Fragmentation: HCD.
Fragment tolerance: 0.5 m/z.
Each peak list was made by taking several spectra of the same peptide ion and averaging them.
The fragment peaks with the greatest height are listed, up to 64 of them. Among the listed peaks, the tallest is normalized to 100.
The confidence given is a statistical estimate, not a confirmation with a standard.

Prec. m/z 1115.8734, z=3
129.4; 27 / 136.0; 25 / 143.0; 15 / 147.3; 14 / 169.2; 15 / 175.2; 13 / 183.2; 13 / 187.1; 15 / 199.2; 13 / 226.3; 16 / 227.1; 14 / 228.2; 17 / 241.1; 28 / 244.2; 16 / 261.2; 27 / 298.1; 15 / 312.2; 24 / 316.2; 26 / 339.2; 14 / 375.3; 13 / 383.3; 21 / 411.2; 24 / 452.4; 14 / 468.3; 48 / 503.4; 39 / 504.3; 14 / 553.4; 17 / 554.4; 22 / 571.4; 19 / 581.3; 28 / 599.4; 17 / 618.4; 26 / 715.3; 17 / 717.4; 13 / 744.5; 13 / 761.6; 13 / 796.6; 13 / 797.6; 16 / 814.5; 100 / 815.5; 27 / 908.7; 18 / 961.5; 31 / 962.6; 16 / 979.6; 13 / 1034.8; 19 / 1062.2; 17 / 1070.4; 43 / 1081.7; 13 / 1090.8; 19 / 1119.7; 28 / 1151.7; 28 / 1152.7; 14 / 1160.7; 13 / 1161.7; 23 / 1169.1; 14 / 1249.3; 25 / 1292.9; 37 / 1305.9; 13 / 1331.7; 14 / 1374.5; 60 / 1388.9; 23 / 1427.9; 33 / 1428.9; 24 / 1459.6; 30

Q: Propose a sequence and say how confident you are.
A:
* EEGLGIYSC[+57.0215]VVANEGNHQGGLSLFPVDLENK (99%)

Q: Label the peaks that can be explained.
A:
147.3	y1
261.2	y2
503.4	y4
618.4	y5
717.4	y6
814.5	y7
961.5	y8
1161.7	y10
1331.7	y12
1388.9	y13
1034.8	y19++
1070.4	y20++
1119.7	y21++
1169.1	y22++
1249.3	y23++
1292.9	y24++
1374.5	y25++
1459.6	y27++
316.2	b3
599.4	b6
761.6	b14++
979.6	b18++
244.2	y2-NH3
241.1	b2-H2O
298.1	b3-H2O
411.2	b4-H2O
468.3	b5-H2O
744.5	b7-H2O
571.4	a6
581.3	b6-H2O or y10++
136.0	Y immonium
504.3	y4 isotope
815.5	y7 isotope
962.6	y8 isotope

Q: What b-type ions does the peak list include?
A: b3, b6, b14 and b18.

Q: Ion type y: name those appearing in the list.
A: y1, y2, y4, y5, y6, y7, y8, y10, y12, y13, y19, y20, y21, y22, y23, y24, y25 and y27.

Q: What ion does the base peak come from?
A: Peak at m/z 814.5, assigned y7: the last 7 residues (PVDLENK), charge 1+.